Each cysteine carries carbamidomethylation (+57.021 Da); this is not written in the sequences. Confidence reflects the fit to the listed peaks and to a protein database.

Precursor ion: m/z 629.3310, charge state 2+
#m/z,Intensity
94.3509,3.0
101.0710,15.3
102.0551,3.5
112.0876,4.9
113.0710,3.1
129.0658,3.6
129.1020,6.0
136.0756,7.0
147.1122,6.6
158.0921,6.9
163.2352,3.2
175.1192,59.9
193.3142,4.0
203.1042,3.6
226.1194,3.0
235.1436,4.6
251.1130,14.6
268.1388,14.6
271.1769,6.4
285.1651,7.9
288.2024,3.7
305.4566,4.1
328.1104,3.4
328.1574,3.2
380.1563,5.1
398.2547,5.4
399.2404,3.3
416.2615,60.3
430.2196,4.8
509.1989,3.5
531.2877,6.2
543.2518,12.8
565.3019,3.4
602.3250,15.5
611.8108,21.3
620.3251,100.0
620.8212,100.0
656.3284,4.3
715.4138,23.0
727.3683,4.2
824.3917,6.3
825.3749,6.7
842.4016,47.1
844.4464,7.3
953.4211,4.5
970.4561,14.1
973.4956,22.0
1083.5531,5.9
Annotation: 101.0710 (a1); 102.0551 (immonium E); 112.0876 (immonium R-17); 158.0921 (y1-17); 175.1192 (y1); 268.1388 (b2-17); 271.1769 (y2-17); 285.1651 (b2); 288.2024 (y2); 399.2404 (y3-17); 416.2615 (y3); 531.2877 (y4); 543.2518 (b4); 565.3019 (y9^2+); 602.3250 (y5); 620.3251 (prec-18^2+); 620.8212 (prec-17^2+); 656.3284 (b5); 715.4138 (y6); 727.3683 (b6); 824.3917 (b7-18); 825.3749 (b7-17); 842.4016 (b7); 844.4464 (y7); 953.4211 (b8-17); 970.4561 (b8); 973.4956 (y8); 1083.5531 (b9)
Ranking:
#1 QREELADQIR: very strong
Mods: none
Monoisotopic mass: 1256.6473 Da
Backbone bonds with an ion: 9 of 9
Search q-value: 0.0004
Precursor neutral mass: 1256.647 Da
Order not fixed by the main ion series: none

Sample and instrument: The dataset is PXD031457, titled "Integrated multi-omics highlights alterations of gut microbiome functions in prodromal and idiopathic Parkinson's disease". Experimental condition: organism: human gut metagenome; material: feces. The proteins had been digested by trypsin. Spectra were acquired on Q Exactive HF.